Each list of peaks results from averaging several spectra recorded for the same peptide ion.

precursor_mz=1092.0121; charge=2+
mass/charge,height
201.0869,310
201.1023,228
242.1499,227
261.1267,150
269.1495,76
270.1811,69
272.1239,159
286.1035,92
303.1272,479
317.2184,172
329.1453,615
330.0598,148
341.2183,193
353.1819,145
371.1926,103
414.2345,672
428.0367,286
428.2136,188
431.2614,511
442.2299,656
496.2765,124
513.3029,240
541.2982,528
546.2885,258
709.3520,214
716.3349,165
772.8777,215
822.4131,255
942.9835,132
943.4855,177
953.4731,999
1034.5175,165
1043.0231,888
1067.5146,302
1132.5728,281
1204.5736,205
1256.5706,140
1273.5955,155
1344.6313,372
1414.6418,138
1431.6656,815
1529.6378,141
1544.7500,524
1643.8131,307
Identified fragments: y3 = 317.22, y4 = 431.26, y5 = 546.29, y6 = 709.35, y8 = 953.47, y9 = 1067.51, y10 = 1204.57, y13 = 1529.64, b2 = 201.09, b3 = 272.12, b4 = 329.15, b5 = 442.23, b6 = 541.30, y4-17 = 414.23, y11-98 = 1273.60, y12-98 = 1344.63, y13-98 = 1431.67, y13-98^2 = 716.33, y14-98 = 1544.75, y14-98^2 = 772.88, y15-98 = 1643.81, y15-98^2 = 822.41, y18-98^2 = 942.98, b12-98 = 1132.57, a6 = 513.30, parent-98^2 = 1043.02, int AGI = 242.15, int GIV = 270.18, int AGIV = 341.22, int EAGI = 371.19, y18-98^2 M+1 = 943.49
Candidates:
1. AEAGIVISAS(ph)HNPFYDNGIK [95%]
Elemental formula: C94H144N25O33P
Theoretical neutral mass: 2182.0096 Da
Bonds covered: 13 of 19
Protein match: Phosphoglucosamine mutase (glmM, P31120)
Residues whose order the peaks leave open: A1-E2, S8-S10, P13-F14, G18-K20

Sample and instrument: Sample: Escherichia coli. Peptide fragmentation: HCD.